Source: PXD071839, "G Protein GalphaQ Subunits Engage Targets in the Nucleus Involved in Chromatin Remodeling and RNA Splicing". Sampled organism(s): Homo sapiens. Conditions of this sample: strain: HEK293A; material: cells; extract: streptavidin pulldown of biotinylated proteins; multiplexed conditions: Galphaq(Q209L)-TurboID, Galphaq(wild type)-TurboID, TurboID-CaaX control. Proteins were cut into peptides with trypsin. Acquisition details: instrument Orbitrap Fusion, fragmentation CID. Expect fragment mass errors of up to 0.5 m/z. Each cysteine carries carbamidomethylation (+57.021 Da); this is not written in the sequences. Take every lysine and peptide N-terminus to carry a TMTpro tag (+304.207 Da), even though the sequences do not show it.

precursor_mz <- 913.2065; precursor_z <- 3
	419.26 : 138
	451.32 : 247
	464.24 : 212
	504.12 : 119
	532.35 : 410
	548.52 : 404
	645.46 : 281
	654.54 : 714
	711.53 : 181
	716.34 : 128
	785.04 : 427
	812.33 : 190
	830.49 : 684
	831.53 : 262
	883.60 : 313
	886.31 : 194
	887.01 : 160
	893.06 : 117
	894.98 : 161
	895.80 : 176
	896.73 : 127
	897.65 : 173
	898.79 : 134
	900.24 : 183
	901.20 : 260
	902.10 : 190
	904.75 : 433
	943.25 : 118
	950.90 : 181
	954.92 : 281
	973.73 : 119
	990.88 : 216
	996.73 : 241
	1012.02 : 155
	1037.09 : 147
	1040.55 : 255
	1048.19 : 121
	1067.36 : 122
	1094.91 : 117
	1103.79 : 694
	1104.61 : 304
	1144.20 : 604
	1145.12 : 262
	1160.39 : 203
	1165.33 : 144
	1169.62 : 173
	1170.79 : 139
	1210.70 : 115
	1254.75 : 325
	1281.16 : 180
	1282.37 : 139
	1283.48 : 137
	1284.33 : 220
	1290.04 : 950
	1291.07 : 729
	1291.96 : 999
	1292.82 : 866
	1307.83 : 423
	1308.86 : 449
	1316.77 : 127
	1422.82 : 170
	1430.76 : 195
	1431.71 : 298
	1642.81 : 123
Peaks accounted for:
  419.26 b1
  451.32 y1
  532.35 b2
  548.52 y4^2+
  654.54 y6^2+
  711.53 y7^2+
  716.34 b4 or b10^2+
  785.04 y8^2+
  830.49 b5
  831.53 b5 13C
  883.60 y2
  954.92 y11^2+
  996.73 y3
  1012.02 y12^2+
  1040.55 b7
  1103.79 y14^2+
  1144.20 b15^2+
  1160.39 y15^2+
  1169.62 b8
  1170.79 b8 13C
  1210.70 y5
  1307.83 y6
  1316.77 b9
  1430.76 b10
  1642.81 b12
Potential peptides:
#1 NLPSNPLEFNPDVLKK [99%]
Chemical formula: C107[13C]21H208N24[15N]6O34; Calculated mass: 2736.5996 Da; Mass error: -0.7 ppm; Intensity explained: 42%; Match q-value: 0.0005; Precursor neutral mass: 2736.598 Da; Order not fixed by the main ion series: P3-S4, P6-L7